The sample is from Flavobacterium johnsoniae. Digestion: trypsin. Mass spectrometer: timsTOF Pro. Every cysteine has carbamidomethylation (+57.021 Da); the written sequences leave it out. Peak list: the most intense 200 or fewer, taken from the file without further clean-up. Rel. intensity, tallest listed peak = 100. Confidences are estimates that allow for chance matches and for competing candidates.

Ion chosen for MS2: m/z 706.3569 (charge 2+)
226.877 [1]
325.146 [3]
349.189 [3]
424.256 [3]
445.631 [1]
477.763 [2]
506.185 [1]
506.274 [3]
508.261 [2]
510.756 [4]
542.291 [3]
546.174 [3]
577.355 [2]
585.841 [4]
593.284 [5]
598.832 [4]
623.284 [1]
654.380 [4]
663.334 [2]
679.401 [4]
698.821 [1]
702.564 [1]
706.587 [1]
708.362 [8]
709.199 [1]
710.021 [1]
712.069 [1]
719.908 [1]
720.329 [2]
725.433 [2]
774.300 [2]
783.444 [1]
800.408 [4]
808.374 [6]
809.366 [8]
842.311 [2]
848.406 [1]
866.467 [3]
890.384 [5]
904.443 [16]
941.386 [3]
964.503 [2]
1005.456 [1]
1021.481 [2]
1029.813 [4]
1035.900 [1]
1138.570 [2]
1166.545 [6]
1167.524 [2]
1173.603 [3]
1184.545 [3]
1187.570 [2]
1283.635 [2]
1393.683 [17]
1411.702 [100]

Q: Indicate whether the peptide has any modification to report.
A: Nope.

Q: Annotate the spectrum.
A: y4+ at 508.26, y5+ at 623.28, y7+ at 808.37, y9+ at 1021.48, y10+ at 1184.55, y11+ at 1283.64, b8+ at 904.44, b10+ at 1166.55, y10-NH3+ at 1167.52, p+ at 1411.70

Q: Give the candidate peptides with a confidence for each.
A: KVYNVGQDMMVK 99%

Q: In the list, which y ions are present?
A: y4, y5, y7, y9, y10 and y11.

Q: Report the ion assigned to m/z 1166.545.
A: At m/z 1166.545: b10+, corresponding to the first 10 residues (KVYNVGQDMM), charge 1+.

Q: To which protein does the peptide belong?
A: TonB-dependent receptor (BKM63_23200, A0A1J7CJE6), residues 138 to 149 (not unique: other genes encoding it, 1).